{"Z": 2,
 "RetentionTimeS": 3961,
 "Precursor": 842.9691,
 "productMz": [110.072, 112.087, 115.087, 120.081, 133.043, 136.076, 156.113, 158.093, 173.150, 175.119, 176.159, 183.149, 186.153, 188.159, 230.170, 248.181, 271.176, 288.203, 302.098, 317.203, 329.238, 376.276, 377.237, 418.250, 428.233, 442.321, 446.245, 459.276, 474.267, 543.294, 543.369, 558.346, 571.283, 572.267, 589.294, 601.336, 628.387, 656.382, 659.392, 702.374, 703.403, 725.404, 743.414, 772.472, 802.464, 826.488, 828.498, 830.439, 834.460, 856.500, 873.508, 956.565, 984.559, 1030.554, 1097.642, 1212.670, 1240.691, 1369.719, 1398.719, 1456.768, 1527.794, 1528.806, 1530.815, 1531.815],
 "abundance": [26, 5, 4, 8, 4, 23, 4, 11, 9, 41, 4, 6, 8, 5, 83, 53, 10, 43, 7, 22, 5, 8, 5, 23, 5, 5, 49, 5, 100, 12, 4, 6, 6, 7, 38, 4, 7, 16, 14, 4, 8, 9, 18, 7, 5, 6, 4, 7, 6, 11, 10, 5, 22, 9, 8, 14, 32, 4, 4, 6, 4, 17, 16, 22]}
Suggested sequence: [TMT6plex]-SEPISLQINGELR 90%
Modified residues: a TMT 6/10/11-plex tag on the N-terminus
Calculated mass: 1683.9358 Da
Precursor error: -7.2 ppm
Backbone bonds with an ion: 11 of 12
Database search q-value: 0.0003
Source protein: Thiamine biosynthesis protein ThiS (Synpcc7942_1058, Q31PD1)
Peak identities: 112.087 -> immonium R-NH3, 158.093 -> y1-NH3, 175.119 -> y1, 230.170 -> whole tag, 271.176 -> y2-NH3, 288.203 -> y2, 317.203 -> b1, 418.250 -> a2, 428.233 -> b2-H2O, 446.245 -> b2, 474.267 -> y4, 543.294 -> b3, 571.283 -> y5-NH3, 628.387 -> a4, 656.382 -> b4, 725.404 -> b5-H2O, 743.414 -> b5, 828.498 -> a6, 834.460 -> prec-NH3^2, 856.500 -> b6, 956.565 -> a7, 984.559 -> b7, 1097.642 -> b8

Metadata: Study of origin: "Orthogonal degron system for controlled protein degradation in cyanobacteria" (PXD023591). In terms of species, the sample is from Synechococcus elongatus PCC 7942 = FACHB-805. Sample conditions: strain: PCC 7942; method: TMT labelling, nanoLC-MS/MS Q Exactive HF-X, HCD DDA; mixed conditions: uninduced, 2 h induced, 4 h induced degron system (3 replicates each). The proteins were cleaved with trypsin.